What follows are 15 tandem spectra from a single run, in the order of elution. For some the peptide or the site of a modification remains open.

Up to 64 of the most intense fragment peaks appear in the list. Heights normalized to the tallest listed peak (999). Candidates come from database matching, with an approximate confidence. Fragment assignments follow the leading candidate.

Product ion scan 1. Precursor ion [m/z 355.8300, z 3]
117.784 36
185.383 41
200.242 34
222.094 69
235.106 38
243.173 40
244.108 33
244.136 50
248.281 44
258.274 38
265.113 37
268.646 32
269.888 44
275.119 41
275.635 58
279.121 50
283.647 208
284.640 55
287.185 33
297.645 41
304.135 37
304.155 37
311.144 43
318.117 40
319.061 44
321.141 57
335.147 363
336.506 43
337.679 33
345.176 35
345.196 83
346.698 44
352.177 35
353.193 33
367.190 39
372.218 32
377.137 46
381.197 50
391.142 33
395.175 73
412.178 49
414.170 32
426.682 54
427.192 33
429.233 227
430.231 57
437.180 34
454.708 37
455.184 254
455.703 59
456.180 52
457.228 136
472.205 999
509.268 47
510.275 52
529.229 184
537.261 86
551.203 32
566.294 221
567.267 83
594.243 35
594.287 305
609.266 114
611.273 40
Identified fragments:
y2 +C(cam)R 335.147
y3 +H 472.205
y4 +H 609.266
y6 2+ +GW 426.682
b3 +(cam)-RGW 457.228
b4 +H 594.287
b4 2+ 297.645
y2-NH3 318.117
y3-NH3 455.184
b6-H2O 2+ 437.180
a3 429.233
a4 566.294
GW internal 244.108
ID: (cam)-RGWHHC(cam)R, uncertain
Precursor neutral mass: 1064.468 Da

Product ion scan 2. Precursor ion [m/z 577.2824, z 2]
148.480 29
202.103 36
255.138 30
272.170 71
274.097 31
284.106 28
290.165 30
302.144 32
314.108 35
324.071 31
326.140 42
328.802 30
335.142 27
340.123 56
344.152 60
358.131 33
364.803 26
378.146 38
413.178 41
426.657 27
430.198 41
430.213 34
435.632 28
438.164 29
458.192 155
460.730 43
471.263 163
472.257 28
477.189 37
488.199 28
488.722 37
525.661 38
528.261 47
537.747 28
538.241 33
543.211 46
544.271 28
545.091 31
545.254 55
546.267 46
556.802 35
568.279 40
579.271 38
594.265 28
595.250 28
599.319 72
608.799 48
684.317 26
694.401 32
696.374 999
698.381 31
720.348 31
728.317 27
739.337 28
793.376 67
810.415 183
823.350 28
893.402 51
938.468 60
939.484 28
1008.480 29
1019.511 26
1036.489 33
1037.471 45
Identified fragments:
y2 +PR 272.170
y4 +AQ 471.263
y6 +GA 599.319
y7 +P 696.374
y8 +N 810.415
y9 +Q 938.468
b3 +(cam)-ASQ 344.152
b4 +N 458.192
y2-NH3 255.138
y8-NH3 793.376
y10-NH3 1008.480
b3-H2O 326.140
b6-H2O 594.265
b6-NH3 595.250
a4 430.198
precursor-H2O 2+ 568.279
ID: (cam)-ASQNPGAAQPR, favoured
Precursor neutral mass: 1152.550 Da

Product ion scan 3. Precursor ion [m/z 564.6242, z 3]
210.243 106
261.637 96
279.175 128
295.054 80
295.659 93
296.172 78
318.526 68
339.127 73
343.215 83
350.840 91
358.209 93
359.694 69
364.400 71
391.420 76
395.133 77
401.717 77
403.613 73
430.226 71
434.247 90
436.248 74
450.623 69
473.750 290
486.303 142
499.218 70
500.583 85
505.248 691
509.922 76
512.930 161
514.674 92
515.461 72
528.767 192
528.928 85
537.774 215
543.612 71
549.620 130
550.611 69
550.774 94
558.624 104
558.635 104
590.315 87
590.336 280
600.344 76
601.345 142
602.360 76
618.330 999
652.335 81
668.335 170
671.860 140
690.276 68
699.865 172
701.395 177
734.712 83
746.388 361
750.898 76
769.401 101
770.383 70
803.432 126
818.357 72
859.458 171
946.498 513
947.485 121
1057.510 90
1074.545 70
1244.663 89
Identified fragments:
y3 +PNK 358.209
y4 +K 486.303
y5 +N 600.344
y6 +T 701.395
y7 2+ +T 401.717
y8 +G 859.458
y9 +S 946.498
y9 2+ 473.750
y10 +Q 1074.545
y10 2+ 537.774
y12 +GI 1244.663
y14 2+ +GP 699.865
b5 505.248
b6 +I 618.330
b7 +Q 746.388
y10-NH3 1057.510
y10-H2O 2+ 528.767
b4-H2O 430.226
a6 590.336
precursor-H2O 3+ 558.624
ID: (cam)-VHGPGIQSGTTNKPNK, favoured
Precursor neutral mass: 1690.851 Da

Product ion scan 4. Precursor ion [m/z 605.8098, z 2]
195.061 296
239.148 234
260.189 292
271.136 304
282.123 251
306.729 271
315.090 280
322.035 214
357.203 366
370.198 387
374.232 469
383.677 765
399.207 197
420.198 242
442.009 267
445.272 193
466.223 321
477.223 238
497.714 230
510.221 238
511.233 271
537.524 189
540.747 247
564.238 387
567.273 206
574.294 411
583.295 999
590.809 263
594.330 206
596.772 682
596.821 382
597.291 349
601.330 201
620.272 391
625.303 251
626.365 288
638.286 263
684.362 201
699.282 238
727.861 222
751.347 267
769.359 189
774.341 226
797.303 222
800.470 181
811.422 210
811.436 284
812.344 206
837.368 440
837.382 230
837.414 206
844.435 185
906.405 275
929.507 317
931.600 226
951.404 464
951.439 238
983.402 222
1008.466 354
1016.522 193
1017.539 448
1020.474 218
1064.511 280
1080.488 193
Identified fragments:
y4 445.272
y7 +VQQ 800.470
y8 +E 929.507
y9 +S 1016.522
b2 +H(cam)S 282.123
b4 +EV 510.221
b5 +Q 638.286
b6 2+ +Q 383.677
b7 +A 837.382
b8 +N 951.439
b9 +L 1064.511
y6-NH3 684.362
b5-H2O 620.272
precursor-NH3 2+ 597.291
ID: H(cam)SEVQQANLK, favoured; or (cam)-HSEVQQANLK, outside chance
The fragments leave the site open.
Source protein: Coatomer subunit beta' (COPB2, P35606) | Precursor neutral mass: 1209.605 Da

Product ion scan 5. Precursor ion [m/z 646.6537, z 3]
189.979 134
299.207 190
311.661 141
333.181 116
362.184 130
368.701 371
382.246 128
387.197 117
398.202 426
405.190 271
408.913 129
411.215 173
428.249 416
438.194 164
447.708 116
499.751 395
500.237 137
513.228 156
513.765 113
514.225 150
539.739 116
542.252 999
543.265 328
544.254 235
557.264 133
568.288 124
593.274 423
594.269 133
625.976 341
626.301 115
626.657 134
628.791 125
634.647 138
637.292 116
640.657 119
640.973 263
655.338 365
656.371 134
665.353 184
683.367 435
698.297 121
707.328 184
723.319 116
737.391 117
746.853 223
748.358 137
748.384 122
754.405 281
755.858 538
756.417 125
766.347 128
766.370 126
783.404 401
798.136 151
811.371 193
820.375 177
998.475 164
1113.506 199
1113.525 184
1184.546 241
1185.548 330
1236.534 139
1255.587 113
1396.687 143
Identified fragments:
y4 542.252
y5 +I 655.338
y6 +Q 783.404
y8 +SQ 998.475
y8 2+ 499.751
y9 +D 1113.525
y9 2+ 557.264
y10 +A 1184.546
y11 +A 1255.587
y13 2+ +GT 707.328
y14 2+ +P 755.858
y15 2+ +E 820.375
b2 +(cam)-KI 299.207
b3 +E 428.249
b6 +PGT 683.367
b7 +A 754.405
b13 1396.687
y6-NH3 766.370
y14-H2O 2+ 746.853
y15-H2O 2+ 811.371
b6-H2O 665.353
b6-H2O 2+ 333.181
b7-NH3 737.391
b7-H2O 2+ 368.701
precursor-H2O 3+ 640.657
precursor-NH3 3+ 640.973
PGTAA internal 398.202
PGTAAD internal 513.228
y10 M+1 1185.548
ID: (cam)-KIEPGTAADSQQIHEEK, favoured
Precursor neutral mass: 1936.939 Da

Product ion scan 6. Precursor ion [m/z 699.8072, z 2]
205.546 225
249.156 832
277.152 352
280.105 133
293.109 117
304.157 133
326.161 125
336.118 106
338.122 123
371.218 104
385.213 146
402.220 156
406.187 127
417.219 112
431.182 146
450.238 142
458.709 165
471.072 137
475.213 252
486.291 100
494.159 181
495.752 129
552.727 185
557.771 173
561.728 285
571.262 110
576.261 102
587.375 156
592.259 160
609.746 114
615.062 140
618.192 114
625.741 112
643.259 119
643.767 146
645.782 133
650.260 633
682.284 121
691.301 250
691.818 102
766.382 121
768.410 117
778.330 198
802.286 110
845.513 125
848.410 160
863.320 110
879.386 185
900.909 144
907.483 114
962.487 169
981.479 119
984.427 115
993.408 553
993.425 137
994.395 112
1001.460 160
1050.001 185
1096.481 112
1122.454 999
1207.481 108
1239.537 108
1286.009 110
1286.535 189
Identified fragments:
y2 +ER 304.157
y4 +C(cam)W 650.260
y5 +Q 778.330
y6 +T 879.386
y7 +N 993.425
y8 +E 1122.454
y8 2+ 561.728
y9 2+ +Y 643.259
b2 +LY 277.152
b3 +E 406.187
y6-H2O 2+ 431.182
y8-H2O 2+ 552.727
b9-NH3 1207.481
a2 249.156
precursor-NH3 2+ 691.301
ID: LYENTQC(cam)WER, secure
Mods: carbamidomethylation on C7 | Formula: C60H87N17O20S | Source protein: Gastric inhibitory polypeptide receptor (GIPR, P48546) | Precursor neutral mass: 1397.600 Da

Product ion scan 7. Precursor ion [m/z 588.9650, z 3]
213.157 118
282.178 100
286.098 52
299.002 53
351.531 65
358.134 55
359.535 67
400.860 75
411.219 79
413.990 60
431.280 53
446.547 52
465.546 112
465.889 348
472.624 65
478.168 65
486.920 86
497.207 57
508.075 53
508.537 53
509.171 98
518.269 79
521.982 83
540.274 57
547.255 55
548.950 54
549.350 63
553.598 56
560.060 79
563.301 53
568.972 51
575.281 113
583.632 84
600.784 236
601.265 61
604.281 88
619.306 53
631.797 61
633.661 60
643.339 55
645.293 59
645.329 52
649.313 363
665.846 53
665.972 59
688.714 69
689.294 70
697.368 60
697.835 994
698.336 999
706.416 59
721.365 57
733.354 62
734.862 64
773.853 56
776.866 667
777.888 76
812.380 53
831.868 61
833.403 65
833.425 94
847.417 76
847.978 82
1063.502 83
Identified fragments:
y4 518.269
y5 +G 575.281
y8 +FH(cam)F 1063.502
y9 2+ +H 600.784
y10 2+ +P 649.313
y11 2+ +P 697.835
y12 2+ +A 733.354
y13 2+ +S 776.866
y14 2+ +L 833.425
b2 +VL 213.157
b3-H2O 282.178
y11 2+ M+1 698.336
ID: VLSAPPHFH(cam)FGQTNR, favoured
Precursor neutral mass: 1763.873 Da

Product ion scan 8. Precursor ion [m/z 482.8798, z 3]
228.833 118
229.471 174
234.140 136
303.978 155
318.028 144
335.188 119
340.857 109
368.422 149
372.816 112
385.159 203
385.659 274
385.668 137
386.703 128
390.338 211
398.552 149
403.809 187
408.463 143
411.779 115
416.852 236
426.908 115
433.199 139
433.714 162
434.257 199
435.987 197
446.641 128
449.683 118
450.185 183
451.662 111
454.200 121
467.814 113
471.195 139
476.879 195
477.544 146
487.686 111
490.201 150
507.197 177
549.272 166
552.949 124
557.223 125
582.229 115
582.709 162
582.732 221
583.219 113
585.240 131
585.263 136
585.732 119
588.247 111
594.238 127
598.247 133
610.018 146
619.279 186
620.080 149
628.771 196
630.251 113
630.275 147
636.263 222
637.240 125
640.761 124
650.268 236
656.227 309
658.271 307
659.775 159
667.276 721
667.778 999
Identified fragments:
y3 +TSK 335.188
y4 +V 434.257
y10 2+ 582.229
y12 2+ +GI 667.276
y11-NH3 2+ 630.251
y12-H2O 2+ 658.271
precursor-H2O 3+ 476.879
y12 2+ M+1 667.778
ID: IGIFGQDEDVTSK with a calcium ion in place of two protons (+37.947 Da) (unlocalised), uncertain
Precursor neutral mass: 1445.618 Da

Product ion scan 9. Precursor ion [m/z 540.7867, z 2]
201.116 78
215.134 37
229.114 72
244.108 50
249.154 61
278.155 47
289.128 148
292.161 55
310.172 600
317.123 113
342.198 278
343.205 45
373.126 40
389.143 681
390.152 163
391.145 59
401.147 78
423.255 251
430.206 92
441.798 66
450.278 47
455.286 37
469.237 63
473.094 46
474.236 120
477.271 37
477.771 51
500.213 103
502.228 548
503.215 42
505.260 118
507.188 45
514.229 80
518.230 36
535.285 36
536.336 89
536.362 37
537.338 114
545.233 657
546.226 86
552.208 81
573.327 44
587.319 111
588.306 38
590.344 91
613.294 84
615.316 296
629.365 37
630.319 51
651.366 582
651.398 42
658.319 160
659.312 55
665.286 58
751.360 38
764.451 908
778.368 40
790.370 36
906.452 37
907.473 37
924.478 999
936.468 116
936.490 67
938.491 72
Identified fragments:
y2 +YK 310.172
y3 +I 423.255
y4 +I 536.336
y5 +D 651.366
y6 +L 764.451
y7 +C(cam) 924.478
b2 +(cam)-VC(cam) 317.123
b3 +L 430.206
b4 +D 545.233
b5 +I 658.319
y2-H2O 292.161
y7-H2O 906.452
a2 289.128
a5 630.319
LD internal 229.114
LDI internal 342.198
C(cam)LD internal 389.143
C(cam)LDI internal 502.228
DIIY internal 505.260
ID: (cam)-VC(cam)LDIIYK, probable
Mods: carbamidomethylation on the N-terminus and carbamidomethylation on C2 | Formula: C49H81N11O14S | Source protein: DNA-dependent protein kinase catalytic subunit (PRKDC, P78527) | Precursor neutral mass: 1079.559 Da

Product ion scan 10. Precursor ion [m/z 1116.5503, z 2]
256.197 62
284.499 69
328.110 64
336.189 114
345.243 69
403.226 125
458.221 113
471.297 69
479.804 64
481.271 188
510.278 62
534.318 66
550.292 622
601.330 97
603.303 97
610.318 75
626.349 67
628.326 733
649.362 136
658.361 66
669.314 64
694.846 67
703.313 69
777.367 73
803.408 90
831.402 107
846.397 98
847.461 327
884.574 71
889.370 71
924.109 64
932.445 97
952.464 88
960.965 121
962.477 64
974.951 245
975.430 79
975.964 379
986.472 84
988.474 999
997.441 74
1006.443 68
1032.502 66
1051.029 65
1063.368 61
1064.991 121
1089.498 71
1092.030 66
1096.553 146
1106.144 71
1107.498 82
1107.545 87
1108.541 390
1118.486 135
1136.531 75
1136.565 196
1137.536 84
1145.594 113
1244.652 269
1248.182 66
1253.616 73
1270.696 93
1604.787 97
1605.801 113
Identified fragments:
y3 +LDR 403.226
y4 +F 550.292
y5 +V 649.362
y7 +PT 847.461
y8 +D 962.477
y10 +SS 1136.565
y15 1604.787
y18 2+ +SQE 974.951
b5 628.326
b10 1096.553
y9-NH3 1032.502
b4-H2O 481.271
b5-H2O 610.318
a2 256.197
precursor-H2O 2+ 1107.545
LSQE internal 458.221
y15 M+1 1605.801
ID: (cam)-LLSQEPSNGISSDPTVFLDR, uncertain
Precursor neutral mass: 2231.086 Da

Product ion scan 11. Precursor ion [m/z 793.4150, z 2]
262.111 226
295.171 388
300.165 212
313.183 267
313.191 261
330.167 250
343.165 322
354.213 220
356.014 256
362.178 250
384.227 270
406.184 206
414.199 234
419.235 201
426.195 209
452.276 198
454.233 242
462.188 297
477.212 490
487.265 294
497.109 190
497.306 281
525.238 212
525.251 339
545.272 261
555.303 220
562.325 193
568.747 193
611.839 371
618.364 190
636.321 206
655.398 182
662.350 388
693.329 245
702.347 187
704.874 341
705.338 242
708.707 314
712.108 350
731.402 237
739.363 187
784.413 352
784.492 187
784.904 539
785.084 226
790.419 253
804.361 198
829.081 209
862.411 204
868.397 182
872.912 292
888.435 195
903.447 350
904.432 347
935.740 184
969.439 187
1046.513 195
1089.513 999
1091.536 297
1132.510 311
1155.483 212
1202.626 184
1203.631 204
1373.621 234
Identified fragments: -
ID: unidentified
Precursor neutral mass: 1584.815 Da

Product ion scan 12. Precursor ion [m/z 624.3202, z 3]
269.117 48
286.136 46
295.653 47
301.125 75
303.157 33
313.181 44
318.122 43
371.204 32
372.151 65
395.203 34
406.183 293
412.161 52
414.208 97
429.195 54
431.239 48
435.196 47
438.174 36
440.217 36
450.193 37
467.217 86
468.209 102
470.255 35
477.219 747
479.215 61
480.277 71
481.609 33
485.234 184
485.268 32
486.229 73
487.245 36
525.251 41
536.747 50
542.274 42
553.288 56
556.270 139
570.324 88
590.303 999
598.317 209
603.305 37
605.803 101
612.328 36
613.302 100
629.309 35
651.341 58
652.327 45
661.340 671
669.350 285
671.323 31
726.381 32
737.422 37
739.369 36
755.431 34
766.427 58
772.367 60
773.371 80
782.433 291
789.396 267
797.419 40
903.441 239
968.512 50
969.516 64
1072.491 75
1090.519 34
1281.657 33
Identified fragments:
y3 +AC(cam)R 406.183
y4 +A 477.219
y5 +L 590.303
y5 2+ 295.653
y6 +A 661.340
y7 +Q 789.396
y7 2+ 395.203
y8 +N 903.441
b3 +LGD 286.136
b5 +QA 485.234
b6 +L 598.317
b7 +A 669.350
b8 +L 782.433
b9 +W 968.512
b12 +NQA 1281.657
y2-NH3 318.122
y7-NH3 772.367
y9-NH3 1072.491
y9-NH3 2+ 536.747
b5-H2O 467.217
b5-NH3 468.209
b7-H2O 651.341
b7-NH3 652.327
a6 570.324
WN internal 301.125
ALW internal 371.204
GDQA internal 372.151
LWN internal 414.208
ID: LGDQALALWNQALAAC(cam)R, secure
Mods: carbamidomethylation on C16 | Formula: C81H131N25O24S | Source protein: Gastric inhibitory polypeptide receptor (GIPR, P48546) | Precursor neutral mass: 1869.939 Da

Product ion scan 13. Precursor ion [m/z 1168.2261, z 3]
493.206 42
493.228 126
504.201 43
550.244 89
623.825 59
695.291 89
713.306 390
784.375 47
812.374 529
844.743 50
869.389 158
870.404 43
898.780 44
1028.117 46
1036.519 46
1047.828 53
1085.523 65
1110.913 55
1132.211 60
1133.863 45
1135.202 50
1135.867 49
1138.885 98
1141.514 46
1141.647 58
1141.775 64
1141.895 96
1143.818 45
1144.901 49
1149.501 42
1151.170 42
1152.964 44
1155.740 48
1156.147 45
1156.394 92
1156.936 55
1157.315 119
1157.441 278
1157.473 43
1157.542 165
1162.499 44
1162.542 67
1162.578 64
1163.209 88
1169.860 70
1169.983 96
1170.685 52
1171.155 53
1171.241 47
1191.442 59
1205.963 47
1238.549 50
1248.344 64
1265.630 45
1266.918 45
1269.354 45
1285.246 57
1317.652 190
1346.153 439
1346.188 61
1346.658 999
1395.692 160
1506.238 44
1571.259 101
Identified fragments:
y25 2+ 1346.153
y26 2+ +V 1395.692
b4 493.228
b5 +G 550.244
b6 +Y 713.306
b7 +V 812.374
b6-H2O 695.291
a7 784.375
precursor-NH3 3+ 1162.542
y25 2+ M+1 1346.658
ID: SYIEGYVPSQADVAVFEAVSSPPPADLC(cam)H(cam)ALR, outside chance; or SYIEGYVPSQADVAVFE(cam)AVSSPPPADLC(cam)HALR, outside chance; or SYIEGYVPSQAD(cam)VAVFEAVSSPPPADLC(cam)HALR, outside chance
The fragments leave the site open.
Precursor neutral mass: 3501.656 Da

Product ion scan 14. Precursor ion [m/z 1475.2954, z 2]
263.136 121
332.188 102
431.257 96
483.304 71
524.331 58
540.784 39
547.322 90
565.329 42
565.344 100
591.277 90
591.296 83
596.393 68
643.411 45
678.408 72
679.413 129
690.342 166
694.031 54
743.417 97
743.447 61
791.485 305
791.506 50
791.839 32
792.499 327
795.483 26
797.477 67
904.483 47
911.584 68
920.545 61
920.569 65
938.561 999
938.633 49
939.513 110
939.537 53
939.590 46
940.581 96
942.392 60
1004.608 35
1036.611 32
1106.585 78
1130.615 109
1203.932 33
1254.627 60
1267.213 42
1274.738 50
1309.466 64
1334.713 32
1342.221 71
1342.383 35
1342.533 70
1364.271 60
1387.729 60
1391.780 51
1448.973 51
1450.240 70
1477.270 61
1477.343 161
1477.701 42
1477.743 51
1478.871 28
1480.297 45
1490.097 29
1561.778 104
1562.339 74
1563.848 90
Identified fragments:
y3 +ANK 332.188
y4 +V 431.257
y8 904.483
b6 565.329
b7 +L 678.408
b9 +IF 938.561
b13 1274.738
b6-H2O 547.322
b9-H2O 920.545
ID: PVAPTVLIFPPAADQVATGTVTIVC(cam)VANK, probable
Mods: carbamidomethylation on C25 | Formula: C134H221N33O39S | Precursor neutral mass: 2948.576 Da

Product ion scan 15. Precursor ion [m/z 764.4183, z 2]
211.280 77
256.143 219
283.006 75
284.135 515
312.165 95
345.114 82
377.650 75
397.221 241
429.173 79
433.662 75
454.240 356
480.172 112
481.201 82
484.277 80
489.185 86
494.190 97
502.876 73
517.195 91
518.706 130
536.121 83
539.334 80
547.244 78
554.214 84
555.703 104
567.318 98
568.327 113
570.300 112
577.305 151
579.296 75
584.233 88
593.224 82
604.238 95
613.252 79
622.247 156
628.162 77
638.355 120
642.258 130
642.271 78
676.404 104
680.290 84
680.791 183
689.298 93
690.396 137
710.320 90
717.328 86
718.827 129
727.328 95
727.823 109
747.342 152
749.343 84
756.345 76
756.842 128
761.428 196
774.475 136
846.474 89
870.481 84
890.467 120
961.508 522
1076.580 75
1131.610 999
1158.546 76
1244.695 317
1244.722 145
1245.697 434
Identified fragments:
y5 577.305
y6 +L 690.396
y7 +A 761.428
y8 +E 890.467
y9 +A 961.508
y11 +GL 1131.610
y12 +I 1244.695
b2 +PW 284.135
b3 +I 397.221
b4 +G 454.240
b5 +L 567.318
b6 +A 638.355
a2 256.143
y12 M+1 1245.697
ID: PWIGLAEALGTLMR, secure
Mods: none | Formula: C70H114N18O18S | Source protein: D-3-phosphoglycerate dehydrogenase (PHGDH, O43175) | Precursor neutral mass: 1526.822 Da

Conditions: The origin of the sample is Homo sapiens. Experimental condition: strain: FreeStyle 293-F; material: cells; treatment: vehicle (DMSO); time: 10 min. Digestion: trypsin.